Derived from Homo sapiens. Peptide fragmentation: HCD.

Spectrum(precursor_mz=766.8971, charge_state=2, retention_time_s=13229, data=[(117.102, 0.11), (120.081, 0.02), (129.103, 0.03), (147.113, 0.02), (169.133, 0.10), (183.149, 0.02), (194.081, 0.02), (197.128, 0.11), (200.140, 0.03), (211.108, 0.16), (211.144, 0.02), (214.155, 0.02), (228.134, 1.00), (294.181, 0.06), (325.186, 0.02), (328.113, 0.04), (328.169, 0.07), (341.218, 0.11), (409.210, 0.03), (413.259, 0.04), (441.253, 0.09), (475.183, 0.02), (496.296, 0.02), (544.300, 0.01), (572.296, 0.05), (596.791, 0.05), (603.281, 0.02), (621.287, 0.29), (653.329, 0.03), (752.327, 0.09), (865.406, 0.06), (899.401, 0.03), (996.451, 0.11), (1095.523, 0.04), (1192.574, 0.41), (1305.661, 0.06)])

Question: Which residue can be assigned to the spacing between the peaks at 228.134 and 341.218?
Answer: The two peaks differ by 113.084; this matches leucine or isoleucine (L/I), residue mass 113.084.

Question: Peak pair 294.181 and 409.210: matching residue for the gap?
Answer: For a gap of 115.029, the match is aspartate (D), with residue mass 115.027.

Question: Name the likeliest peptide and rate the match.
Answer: VQIPVMLMPDDFK - 99%

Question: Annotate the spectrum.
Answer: 120.081 -> F immonium, 129.103 -> y1-H2O, 147.113 -> y1, 169.133 -> internal PV-CO, 183.149 -> internal IP-CO, 197.128 -> internal PV, 200.140 -> a2, 211.108 -> b2-NH3, 211.144 -> internal IP, 228.134 -> b2, 294.181 -> y2, 328.113 -> internal PDD, 328.169 -> internal PVM, 341.218 -> b3, 409.210 -> y3, 441.253 -> internal IPVM, 475.183 -> internal PDDF, 572.296 -> internal PVMLM, 596.791 -> y10++, 603.281 -> y5-H2O, 621.287 -> y5, 653.329 -> y11++, 752.327 -> y6, 865.406 -> y7, 996.451 -> y8, 1095.523 -> y9, 1192.574 -> y10, 1305.661 -> y11

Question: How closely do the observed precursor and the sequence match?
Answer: Theoretical m/z 766.8962; mass error +1.2 ppm.

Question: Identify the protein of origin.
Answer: Phosphatidylinositol 5-phosphate 4-kinase type-2 alpha (PIP4K2A, P48426), residues 55 to 67.